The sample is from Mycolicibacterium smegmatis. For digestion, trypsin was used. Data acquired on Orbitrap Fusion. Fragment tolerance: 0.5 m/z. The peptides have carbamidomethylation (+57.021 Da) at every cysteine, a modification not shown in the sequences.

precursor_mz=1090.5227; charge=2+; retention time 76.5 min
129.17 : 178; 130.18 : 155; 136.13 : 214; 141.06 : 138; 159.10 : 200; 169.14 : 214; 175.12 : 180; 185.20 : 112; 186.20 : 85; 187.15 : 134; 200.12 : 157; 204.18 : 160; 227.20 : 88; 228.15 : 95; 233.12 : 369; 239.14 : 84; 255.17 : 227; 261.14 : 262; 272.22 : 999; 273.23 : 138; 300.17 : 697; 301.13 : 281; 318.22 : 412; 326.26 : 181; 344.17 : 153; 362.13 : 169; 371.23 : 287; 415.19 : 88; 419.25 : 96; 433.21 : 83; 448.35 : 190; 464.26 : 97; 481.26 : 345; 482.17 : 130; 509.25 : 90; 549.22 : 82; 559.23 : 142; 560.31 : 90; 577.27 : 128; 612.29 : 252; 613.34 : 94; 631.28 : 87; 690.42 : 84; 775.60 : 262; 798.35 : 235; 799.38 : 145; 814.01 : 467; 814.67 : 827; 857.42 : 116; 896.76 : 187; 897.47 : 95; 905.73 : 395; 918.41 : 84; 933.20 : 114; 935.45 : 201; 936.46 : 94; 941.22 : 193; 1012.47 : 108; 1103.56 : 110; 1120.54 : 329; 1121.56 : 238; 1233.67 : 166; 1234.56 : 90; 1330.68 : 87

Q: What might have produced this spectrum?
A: WLAPYTGSAIGQHWMYNGK
ID confidence: very strong, 99%

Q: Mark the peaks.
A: 204.18 (y2); 318.22 (y3); 481.26 (y4); 612.29 (y5); 798.35 (y6); 935.45 (y7); 1120.54 (y9); 1233.67 (y10); 775.60 (y14 2+); 905.73 (y16 2+); 941.22 (y17 2+); 300.17 (b2); 371.23 (b3); 631.28 (b5); 129.17 (y1-H2O); 187.15 (y2-NH3); 464.26 (y4-NH3); 918.41 (y7-NH3); 272.22 (a2); 136.13 (Imm-Y); 482.17 (y4 13C); 799.38 (y6 13C); 936.46 (y7 13C); 1121.56 (y9 13C); 1234.56 (y10 13C)